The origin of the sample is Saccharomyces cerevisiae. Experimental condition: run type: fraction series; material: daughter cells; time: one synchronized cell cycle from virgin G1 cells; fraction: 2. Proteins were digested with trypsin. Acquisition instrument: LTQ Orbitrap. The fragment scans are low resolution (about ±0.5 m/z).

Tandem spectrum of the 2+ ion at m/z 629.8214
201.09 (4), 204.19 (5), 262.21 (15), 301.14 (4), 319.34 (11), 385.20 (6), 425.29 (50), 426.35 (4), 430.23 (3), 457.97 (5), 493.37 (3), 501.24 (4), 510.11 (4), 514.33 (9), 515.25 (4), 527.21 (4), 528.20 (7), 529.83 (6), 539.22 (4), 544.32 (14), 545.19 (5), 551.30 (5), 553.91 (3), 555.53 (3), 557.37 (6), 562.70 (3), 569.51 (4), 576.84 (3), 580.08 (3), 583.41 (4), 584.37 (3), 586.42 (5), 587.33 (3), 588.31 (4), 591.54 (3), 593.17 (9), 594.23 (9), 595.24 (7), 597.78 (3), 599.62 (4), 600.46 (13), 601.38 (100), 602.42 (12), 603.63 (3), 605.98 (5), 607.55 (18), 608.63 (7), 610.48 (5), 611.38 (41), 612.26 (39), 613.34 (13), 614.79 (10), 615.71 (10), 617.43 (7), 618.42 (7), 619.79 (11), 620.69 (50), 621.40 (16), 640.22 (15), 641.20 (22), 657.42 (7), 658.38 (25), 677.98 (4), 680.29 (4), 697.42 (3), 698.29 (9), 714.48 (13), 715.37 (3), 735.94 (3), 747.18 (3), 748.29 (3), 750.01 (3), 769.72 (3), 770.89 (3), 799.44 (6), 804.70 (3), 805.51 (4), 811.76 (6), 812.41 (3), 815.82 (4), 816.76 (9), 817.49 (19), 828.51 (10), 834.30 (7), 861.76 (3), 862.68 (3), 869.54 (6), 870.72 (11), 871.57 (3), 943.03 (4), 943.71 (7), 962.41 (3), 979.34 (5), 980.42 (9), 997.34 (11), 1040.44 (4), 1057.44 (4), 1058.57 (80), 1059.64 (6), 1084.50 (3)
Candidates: {"SIDDNIGLYSR(+6.02)": 0.99}
Mods: a heavy SILAC label on R11 | Elemental formula: C47[13C]6H85N15O20 | Error: -1.1 ppm | Matched intensity: 35% | Backbone bonds with an ion: 5 of 10 | Protein: Phosphatidylinositol 4-kinase STT4 (STT4, P37297) | Location: 1146-1156 | Taxon: Saccharomyces cerevisiae | Observed mass: 1257.628 Da | Residues whose order the peaks leave open: S1-I2, L8-R11
Peaks accounted for:
b(2): 201.09
b(5)-H2O: 527.21
b(5)-NH3: 528.20
y(4): 544.32
y(5)-H2O: 583.41
y(5): 601.38
y(5) iso1: 602.42
parent-H2O(2+): 620.69
b(6): 658.38
b(7)-NH3: 698.29
y(6): 714.48
y(7): 828.51
y(9): 1058.57
y(9) iso1: 1059.64